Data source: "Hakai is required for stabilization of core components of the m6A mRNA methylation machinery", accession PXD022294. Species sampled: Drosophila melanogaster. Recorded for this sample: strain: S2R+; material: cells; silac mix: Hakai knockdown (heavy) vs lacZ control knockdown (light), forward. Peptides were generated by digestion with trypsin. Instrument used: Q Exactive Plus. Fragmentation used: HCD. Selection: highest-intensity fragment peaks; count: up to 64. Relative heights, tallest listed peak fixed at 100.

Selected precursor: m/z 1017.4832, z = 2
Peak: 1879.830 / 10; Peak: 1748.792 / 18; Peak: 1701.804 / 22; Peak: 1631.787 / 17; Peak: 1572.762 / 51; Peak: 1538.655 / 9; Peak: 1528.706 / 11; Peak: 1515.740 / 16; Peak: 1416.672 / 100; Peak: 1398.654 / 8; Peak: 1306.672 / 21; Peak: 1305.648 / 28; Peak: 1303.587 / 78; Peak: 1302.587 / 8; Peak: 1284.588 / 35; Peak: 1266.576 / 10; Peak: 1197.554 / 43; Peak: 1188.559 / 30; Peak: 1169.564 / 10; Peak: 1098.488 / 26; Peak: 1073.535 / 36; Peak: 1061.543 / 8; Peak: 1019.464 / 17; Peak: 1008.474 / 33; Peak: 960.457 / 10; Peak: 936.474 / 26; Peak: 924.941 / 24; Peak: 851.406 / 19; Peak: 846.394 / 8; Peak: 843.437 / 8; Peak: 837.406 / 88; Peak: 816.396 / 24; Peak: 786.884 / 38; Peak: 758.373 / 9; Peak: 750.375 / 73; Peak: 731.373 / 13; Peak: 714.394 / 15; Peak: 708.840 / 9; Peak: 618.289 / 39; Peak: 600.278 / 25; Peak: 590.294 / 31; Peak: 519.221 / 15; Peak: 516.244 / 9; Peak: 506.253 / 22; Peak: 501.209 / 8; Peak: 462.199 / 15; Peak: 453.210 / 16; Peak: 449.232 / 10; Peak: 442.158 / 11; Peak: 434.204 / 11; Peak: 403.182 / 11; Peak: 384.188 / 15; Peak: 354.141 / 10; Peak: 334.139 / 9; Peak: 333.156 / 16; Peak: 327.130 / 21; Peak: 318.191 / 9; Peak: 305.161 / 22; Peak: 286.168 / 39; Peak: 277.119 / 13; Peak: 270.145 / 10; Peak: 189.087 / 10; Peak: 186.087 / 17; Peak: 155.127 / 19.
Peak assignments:
155.127 y1+
286.168 y2+
449.232 y3+
506.253 y4+
750.375 y6+
837.406 y7+
936.474 y8+
1073.535 y9+
1188.559 y10+
1303.587 y11+
1416.672 y12+
708.840 y12++
1515.740 y13+
758.373 y13++
1572.762 y14+
786.884 y14++
1701.804 y15+
851.406 y15++
924.941 y16++
960.457 y17++
186.087 b3+
333.156 b4+
462.199 b5+
519.221 b6+
618.289 b7+
731.373 b8+
846.394 b9+
1098.488 b11+
1197.554 b12+
1284.588 b13+
1528.706 b15+
1748.792 b17+
1879.830 b18+
1398.654 y12-H2O+
501.209 b6-H2O+
600.278 b7-H2O+
1266.576 b13-H2O+
305.161 a4+
434.204 a5+
590.294 a7+
1169.564 a12+
1008.474 precursor-H2O++
277.119 internal FE
334.139 internal FEG
Peptide call: GGAFEGVIDDHVSPFGYMK(+8) (prob. 99%)
Mods: a heavy SILAC label on K19; Molecular formula: C86[13C]6H132N20[15N]2O28S; Theoretical neutral mass: 2032.9444 Da; Mass error: +3.7 ppm; Share of listed intensity explained: 81%; Backbone bonds with an ion: 16 of 18; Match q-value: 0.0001; Source protein: AT21416p (Past1, Q8T8W3); Location: 415-433; Protein's organism: Drosophila melanogaster